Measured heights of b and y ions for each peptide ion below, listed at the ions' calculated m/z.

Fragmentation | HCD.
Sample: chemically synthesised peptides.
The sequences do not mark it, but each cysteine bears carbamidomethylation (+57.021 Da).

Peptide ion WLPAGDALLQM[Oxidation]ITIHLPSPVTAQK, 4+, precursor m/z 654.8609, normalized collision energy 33
147.113 10 y1+
275.171 10 y2+
300.171 26 b2+
322.192 4 y6++
346.208 9 y3+
414.235 7 y8++
447.256 18 y4+
539.306 7 y10++
546.325 3 y5+
595.848 2 y11++
643.377 25 y6+
646.372 7 y12++
702.914 8 y13++
711.346 19 b7+
730.409 9 y7+
773.091 7 y22+++
776.432 16 y14++
824.430 16 b8+
827.462 100 y8+
840.461 18 y15++
897.003 16 y16++
940.546 26 y9+
953.545 3 y17++
1075.088 4 y20++
1077.605 28 y10+
1110.606 6 y21++
1190.689 5 y11+
1291.737 13 y12+
1404.821 4 y13+

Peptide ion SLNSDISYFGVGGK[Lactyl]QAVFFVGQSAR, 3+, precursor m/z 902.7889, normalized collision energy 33
175.119 13 y1+
201.123 14 b2+
246.156 5 y2+
315.166 23 b3+
333.188 12 y3+
402.198 6 b4+
456.240 1 y8++
461.247 8 y4+
517.225 13 b5+
518.268 56 y5+
617.337 34 y6+
630.309 7 b6+
717.341 2 b7+
764.405 46 y7+
848.912 2 b16++
911.473 100 y8+
1010.542 46 y9+
1027.473 3 b9+
1081.579 41 y10+
1084.495 2 b10+
1183.563 3 b11+
1209.637 27 y11+
1409.754 3 y12+
1466.775 4 y13+
1523.797 12 y14+
1679.886 2 y16+

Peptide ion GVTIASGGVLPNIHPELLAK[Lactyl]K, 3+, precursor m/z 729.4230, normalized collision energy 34
147.113 17 y1+
157.097 26 b2+
258.145 62 b3+
347.229 29 y2+
371.229 8 b4+
418.266 14 y3+
435.768 2 y7++
442.266 4 b5+
504.298 3 y8++
529.298 2 b6+
531.350 6 y4+
586.320 2 b7+
617.861 3 y10++
644.434 6 y5+
666.388 79 y11++
722.930 25 y12++
772.464 2 y13++
773.477 3 y6+
800.975 6 y14++
829.485 9 y15++
870.529 82 y7+
873.001 16 y16++
908.520 12 y17++
965.062 2 y18++
1007.588 35 y8+
1120.672 7 y9+
1234.715 9 y10+
1331.768 100 y11+
1444.852 11 y12+

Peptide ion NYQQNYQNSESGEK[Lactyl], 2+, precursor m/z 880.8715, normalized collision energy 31
219.134 3 y1+
278.114 68 b2+
348.177 4 y2+
405.198 42 y3+
406.172 100 b3+
492.230 64 y4+
534.231 34 b4+
557.238 1 y9++
621.273 21 y5+
678.289 4 y11++
708.305 27 y6+
811.337 23 b6+
822.348 37 y7+
823.850 8 y13++
950.406 40 y8+
1113.469 64 y9+
1227.512 37 y10+
1355.571 12 y11+
1483.630 18 y12+

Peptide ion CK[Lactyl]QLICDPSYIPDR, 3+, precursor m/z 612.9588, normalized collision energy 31
175.119 66 y1+
194.103 2 y3++
387.199 94 y3+
424.219 42 y7++
438.209 7 b6++
481.733 2 y8++
500.283 48 y4+
544.249 2 b8++
561.748 4 y9++
587.765 2 b9++
618.290 2 y10++
663.346 45 y5+
715.381 1 b5+
750.378 58 y6+
847.431 100 y7+
875.411 13 b6+
962.458 27 y8+
990.438 1 b7+
1087.491 1 b8+
1174.523 1 b9+

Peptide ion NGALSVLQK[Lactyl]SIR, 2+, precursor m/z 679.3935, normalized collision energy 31
172.072 61 b2+
175.119 45 y1+
243.109 100 b3+
288.203 11 y2+
356.193 10 b4+
375.235 23 y3+
443.225 5 b5+
575.351 36 y4+
592.338 2 b11++
703.410 44 y5+
816.494 62 y6+
915.562 34 y7+
1002.594 87 y8+
1115.678 39 y9+
1186.715 1 y10+

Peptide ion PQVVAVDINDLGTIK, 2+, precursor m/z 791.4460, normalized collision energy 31
147.113 19 y1+
226.119 100 b2+
260.197 4 y2+
325.187 73 b3+
361.245 1 y3+
418.266 7 y4+
495.293 26 b5+
531.350 10 y5+
594.361 5 b6+
629.356 1 y12++
646.377 5 y6+
709.388 10 b7+
760.420 7 y7+
822.472 1 b8+
873.504 11 y8+
988.531 16 y9+
1051.542 1 b10+
1087.599 17 y10+
1158.636 31 y11+
1164.626 1 b11+
1221.647 16 b12+
1257.705 18 y12+
1356.773 17 y13+

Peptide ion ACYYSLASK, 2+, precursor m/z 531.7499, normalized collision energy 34
147.113 17 y1+
232.075 63 b2+
234.145 30 y2+
305.182 33 y3+
395.138 4 b3+
418.266 20 y4+
496.231 7 y8++
505.298 48 y5+
668.361 75 y6+
831.425 100 y7+
991.455 5 y8+

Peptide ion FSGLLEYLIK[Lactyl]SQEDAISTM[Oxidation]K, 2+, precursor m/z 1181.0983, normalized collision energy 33
147.113 72 y1+
235.108 33 b2+
292.129 24 b3+
405.213 42 b4+
518.297 45 b5+
810.403 100 b7+
923.487 72 b8+

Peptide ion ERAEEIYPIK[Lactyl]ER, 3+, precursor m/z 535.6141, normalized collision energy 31
175.119 67 y1+
286.151 7 b2+
304.162 4 y2+
357.188 6 b3+
357.711 34 y5++
364.682 1 b6++
439.243 5 y6++
446.214 3 b7++
486.231 5 b4+
494.740 1 b8++
504.278 24 y3+
551.282 1 b9++
615.273 51 b5+
617.362 16 y4+
660.346 3 y10++
714.414 100 y5+
728.357 59 b6+
877.478 5 y6+
891.421 14 b7+

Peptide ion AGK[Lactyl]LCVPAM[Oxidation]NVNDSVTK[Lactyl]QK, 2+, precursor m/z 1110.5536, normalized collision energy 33
275.171 8 y2+
329.182 100 b3+
442.266 19 b4+
576.335 22 y4+
675.404 10 y5+
762.436 14 y6+
877.463 8 y7+
991.505 15 y8+
1075.035 12 y18++
1204.617 7 y10+
1519.742 56 y13+

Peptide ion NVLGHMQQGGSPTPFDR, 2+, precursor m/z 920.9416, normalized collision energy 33
175.119 95 y1+
214.119 63 b2+
290.146 7 y2+
327.203 10 b3+
384.224 10 b4+
521.283 38 b5+
534.267 49 y4+
652.324 26 b6+
729.333 39 y13++
732.367 45 y6+
757.844 26 y14++
780.382 12 b7+
814.386 27 y15++
819.400 13 y7+
863.920 10 y16++
908.441 7 b8+
933.442 64 y9+
965.462 6 b9+
1061.501 45 y10+
1109.516 10 b11+
1189.560 88 y11+
1307.616 9 b13+
1320.600 100 y12+
1457.659 19 y13+
1514.681 57 y14+
1627.765 12 y15+
1666.764 6 b16+